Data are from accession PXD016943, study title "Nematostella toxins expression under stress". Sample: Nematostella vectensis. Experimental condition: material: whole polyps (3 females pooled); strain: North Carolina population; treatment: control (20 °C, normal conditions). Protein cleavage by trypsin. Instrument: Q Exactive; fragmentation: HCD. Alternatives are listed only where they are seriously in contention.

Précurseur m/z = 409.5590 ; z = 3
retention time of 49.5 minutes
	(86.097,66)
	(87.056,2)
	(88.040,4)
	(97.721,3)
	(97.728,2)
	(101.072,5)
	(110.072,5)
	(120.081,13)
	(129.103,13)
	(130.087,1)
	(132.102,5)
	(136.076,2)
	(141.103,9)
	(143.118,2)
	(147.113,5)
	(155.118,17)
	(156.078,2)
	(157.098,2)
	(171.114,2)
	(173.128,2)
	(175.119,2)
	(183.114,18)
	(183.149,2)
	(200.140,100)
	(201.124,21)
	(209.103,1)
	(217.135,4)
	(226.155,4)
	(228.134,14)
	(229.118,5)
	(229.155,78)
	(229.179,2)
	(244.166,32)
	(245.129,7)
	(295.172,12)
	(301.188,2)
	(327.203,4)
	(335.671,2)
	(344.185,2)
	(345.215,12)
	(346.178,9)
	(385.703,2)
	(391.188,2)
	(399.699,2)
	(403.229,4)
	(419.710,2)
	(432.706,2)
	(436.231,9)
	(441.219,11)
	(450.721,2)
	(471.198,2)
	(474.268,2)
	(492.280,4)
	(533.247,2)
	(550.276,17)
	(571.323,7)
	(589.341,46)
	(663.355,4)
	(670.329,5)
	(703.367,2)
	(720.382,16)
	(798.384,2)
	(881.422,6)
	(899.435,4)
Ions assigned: imm(L/I) at 86.097; imm(D) at 88.040; imm(Q) at 101.072; imm(H) at 110.072; imm(F) at 120.081; y1 at 132.102; int TV-28 at 173.128; b2-17 at 183.114; b2 at 200.140; int TV at 201.124; int AH at 209.103; y2 at 229.155; b6^2 at 335.671; b7-17^2 at 391.188; b7^2 at 399.699; b8-18^2 at 441.219; int HAFD at 471.198; b6 at 670.329; b7 at 798.384; b8-18 at 881.422; b8 at 899.435
Possible sequences:
- KAHAFDQTVPL: 0.99
PTMs: none
Elemental formula: C56H87N15O16
Calculated monoisotopic mass: 1225.6455 Da
Mass error: +7.9 ppm
Bond coverage: 6 of 10
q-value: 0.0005
Species: Nematostella vectensis
Measured neutral mass: 1225.655 Da
Termini: one end was not made by the enzyme
Order not shown by the fragments: K1-A2, H3-D6